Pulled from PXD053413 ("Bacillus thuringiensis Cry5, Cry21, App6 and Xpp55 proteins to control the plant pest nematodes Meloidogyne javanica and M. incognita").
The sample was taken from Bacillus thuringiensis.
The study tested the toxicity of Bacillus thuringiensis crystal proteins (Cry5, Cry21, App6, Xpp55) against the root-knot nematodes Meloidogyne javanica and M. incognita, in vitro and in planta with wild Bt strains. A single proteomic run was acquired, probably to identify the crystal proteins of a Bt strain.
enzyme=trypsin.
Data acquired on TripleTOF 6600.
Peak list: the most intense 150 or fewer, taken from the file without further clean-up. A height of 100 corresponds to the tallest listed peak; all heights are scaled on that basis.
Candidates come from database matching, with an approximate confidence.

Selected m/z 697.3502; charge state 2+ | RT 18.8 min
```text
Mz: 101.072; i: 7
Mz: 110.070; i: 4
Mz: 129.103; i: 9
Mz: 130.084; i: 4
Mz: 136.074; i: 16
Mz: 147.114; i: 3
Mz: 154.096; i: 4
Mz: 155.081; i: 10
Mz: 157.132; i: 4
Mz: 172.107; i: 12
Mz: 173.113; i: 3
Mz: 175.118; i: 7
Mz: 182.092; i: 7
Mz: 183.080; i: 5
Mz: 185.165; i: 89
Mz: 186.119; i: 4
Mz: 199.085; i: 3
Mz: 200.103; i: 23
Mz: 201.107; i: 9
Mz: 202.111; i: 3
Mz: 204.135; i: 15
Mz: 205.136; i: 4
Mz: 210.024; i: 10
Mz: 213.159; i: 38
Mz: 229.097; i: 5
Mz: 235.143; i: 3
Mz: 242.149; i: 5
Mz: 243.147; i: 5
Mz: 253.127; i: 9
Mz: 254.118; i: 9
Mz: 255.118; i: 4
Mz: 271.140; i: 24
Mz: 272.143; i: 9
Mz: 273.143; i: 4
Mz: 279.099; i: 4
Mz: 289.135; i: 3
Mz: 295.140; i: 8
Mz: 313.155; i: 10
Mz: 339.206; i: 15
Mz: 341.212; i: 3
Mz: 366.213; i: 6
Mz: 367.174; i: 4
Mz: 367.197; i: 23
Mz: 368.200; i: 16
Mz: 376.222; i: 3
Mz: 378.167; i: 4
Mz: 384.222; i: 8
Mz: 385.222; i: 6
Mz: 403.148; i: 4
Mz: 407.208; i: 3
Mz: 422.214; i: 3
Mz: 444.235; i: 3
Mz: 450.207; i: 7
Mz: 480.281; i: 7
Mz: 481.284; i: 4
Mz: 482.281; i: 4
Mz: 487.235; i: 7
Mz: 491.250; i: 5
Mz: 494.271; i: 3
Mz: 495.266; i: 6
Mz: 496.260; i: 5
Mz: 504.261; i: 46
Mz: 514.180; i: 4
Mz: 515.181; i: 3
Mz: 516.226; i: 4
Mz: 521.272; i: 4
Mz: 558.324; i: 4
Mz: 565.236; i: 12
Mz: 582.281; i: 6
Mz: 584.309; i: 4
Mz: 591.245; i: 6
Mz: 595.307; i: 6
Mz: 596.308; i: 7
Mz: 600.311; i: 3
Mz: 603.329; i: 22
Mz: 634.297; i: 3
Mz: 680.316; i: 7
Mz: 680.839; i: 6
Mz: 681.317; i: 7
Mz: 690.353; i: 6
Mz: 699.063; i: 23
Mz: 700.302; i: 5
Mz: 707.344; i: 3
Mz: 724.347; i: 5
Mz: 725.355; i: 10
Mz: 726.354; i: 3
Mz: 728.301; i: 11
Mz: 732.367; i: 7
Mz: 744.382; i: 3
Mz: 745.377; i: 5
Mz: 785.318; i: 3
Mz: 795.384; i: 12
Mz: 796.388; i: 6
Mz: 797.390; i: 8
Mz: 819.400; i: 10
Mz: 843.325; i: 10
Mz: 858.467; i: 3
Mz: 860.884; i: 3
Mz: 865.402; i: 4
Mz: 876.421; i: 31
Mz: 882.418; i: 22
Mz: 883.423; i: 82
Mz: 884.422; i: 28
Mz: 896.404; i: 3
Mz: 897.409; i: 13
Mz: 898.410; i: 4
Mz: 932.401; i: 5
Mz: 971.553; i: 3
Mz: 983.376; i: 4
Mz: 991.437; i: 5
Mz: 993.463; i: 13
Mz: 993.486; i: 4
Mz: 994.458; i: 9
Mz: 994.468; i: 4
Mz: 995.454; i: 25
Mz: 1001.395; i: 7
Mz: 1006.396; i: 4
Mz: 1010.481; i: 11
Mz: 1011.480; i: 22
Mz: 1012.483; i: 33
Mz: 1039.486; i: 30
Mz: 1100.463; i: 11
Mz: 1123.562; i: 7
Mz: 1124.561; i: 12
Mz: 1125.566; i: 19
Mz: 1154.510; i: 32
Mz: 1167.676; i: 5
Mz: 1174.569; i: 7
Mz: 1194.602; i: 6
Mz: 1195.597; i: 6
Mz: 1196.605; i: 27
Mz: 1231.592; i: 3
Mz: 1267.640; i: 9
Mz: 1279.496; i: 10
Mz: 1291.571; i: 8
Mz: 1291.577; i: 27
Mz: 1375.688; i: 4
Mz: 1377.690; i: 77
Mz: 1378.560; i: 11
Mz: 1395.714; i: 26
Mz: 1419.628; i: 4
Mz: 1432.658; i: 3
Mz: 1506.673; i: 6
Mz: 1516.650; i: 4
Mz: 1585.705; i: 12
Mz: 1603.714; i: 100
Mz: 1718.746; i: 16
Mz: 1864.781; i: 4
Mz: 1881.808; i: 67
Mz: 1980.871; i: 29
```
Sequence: QAALQSAEDLYGK (99%)
Modified residues: none
Chemical formula: C60H96N16O22
Monoisotopic mass: 1392.6885 Da
Precursor mass error: -1.9 ppm
Share of listed intensity explained: 17%
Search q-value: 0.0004
Stretches of unproven order: Q1-A2
Fragment matches:
mz,ion
101.07,a1+
129.10,y1-H2O+
130.08,y1-NH3+
136.07,immonium Y
147.11,y1+
172.11,a2+
173.11,a2+ isotope
182.09,b2-H2O+
200.10,b2+
204.14,y2+
243.15,a3+
253.13,b3-H2O+
271.14,b3+
272.14,b3+ isotope
273.14,b3+ 2nd isotope
366.21,b4-H2O+
367.20,y3+
384.22,b4+
480.28,y4+
481.28,y4+ isotope
494.27,b5-H2O+
582.28,b6-NH3+
595.31,y5+
724.35,y6+
795.38,y7+
796.39,y7+ isotope
865.40,y8-NH3+
882.42,y8+
896.40,b9-H2O+
1010.48,y9+
1123.56,y10+
1194.60,y11+
1195.60,y11+ isotope